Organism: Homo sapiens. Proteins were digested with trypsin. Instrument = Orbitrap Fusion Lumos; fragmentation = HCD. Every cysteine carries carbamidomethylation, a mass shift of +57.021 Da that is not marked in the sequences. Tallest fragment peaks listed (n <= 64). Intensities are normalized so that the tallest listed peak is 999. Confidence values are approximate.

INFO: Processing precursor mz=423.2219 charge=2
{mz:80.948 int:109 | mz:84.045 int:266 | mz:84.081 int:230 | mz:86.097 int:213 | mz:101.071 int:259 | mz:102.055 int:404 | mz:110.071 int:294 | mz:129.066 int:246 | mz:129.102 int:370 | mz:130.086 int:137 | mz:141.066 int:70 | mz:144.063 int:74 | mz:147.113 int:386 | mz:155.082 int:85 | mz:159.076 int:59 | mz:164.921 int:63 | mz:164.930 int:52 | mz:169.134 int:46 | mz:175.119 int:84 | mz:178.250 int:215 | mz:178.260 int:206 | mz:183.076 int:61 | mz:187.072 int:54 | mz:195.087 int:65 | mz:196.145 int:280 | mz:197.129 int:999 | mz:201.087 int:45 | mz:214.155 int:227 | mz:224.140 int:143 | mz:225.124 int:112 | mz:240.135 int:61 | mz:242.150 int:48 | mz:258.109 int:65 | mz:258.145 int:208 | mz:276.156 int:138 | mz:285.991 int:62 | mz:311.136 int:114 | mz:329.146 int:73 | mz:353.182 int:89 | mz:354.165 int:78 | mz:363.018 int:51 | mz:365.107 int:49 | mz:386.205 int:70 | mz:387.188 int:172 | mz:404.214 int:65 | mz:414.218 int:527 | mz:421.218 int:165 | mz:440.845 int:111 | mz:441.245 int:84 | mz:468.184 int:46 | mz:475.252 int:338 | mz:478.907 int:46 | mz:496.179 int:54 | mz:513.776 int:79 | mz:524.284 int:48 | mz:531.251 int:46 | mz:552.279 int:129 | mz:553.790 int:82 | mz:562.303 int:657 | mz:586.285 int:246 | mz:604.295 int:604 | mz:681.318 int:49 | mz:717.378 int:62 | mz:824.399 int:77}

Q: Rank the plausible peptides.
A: QIEAQEK (0.99)

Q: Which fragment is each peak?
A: 84.045 imm E-H2O, 84.081 imm K-NH3, 86.097 imm L/I, 101.071 a1, 102.055 imm E, 129.102 y1-H2O, 130.086 y1-NH3, 147.113 y1, 183.076 int EA-H2O, 201.087 int EA, 214.155 a2, 224.140 b2-H2O, 225.124 b2-NH3, 242.150 b2, 258.109 int QE, 258.145 y2-H2O, 276.156 y2, 311.136 int EAQ-H2O, 329.146 int EAQ, 353.182 b3-H2O, 354.165 b3-NH3, 386.205 y3-H2O, 387.188 y3-NH3, 404.214 y3, 414.218 p-H2O(2+), 475.252 y4, 552.279 b5-H2O, 586.285 y5-H2O, 604.295 y5, 681.318 b6-H2O, 717.378 y6